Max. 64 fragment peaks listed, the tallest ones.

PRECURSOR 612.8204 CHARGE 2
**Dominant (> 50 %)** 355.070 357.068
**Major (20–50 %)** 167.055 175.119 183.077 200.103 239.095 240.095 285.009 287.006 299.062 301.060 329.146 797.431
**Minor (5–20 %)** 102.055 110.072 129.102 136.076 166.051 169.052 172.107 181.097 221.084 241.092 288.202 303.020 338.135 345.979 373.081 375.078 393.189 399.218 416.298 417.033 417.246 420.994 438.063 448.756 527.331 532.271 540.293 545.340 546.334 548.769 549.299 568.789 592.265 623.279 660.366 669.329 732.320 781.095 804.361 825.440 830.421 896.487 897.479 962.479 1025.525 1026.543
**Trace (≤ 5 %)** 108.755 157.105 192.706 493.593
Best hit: AQEVHDELRK
Posterior probability: 99%
Other candidates: none
Calculated monoisotopic mass: 1223.6258 Da
Error: +0.3 ppm
Share of listed intensity explained: 31%
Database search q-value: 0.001
Organism: Arabidopsis thaliana
Order taken from the database: A1-Q2, L8-K10
Peak assignments: 416.298 -> y3 +LRK; 545.340 -> y4 +E; 660.366 -> y5 +D; 797.431 -> y6 +H; 399.218 -> y6++; 896.487 -> y7 +V; 448.756 -> y7++; 1025.525 -> y8 +E; 200.103 -> b2 +AQ; 329.146 -> b3 +E; 129.102 -> y1-H2O; 527.331 -> y4-H2O; 568.789 -> y9-NH3++; 183.077 -> b2-NH3; 172.107 -> a2; 102.055 -> E immonium; 110.072 -> H immonium

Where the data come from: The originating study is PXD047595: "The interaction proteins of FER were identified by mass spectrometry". The sample was sourced from Arabidopsis thaliana. Experimental condition: genotype: FER-GFP transgenic; treatment: FER-GFP pull-down. Digestion enzyme: trypsin. Instrument: Q Exactive Plus (fragmentation by HCD).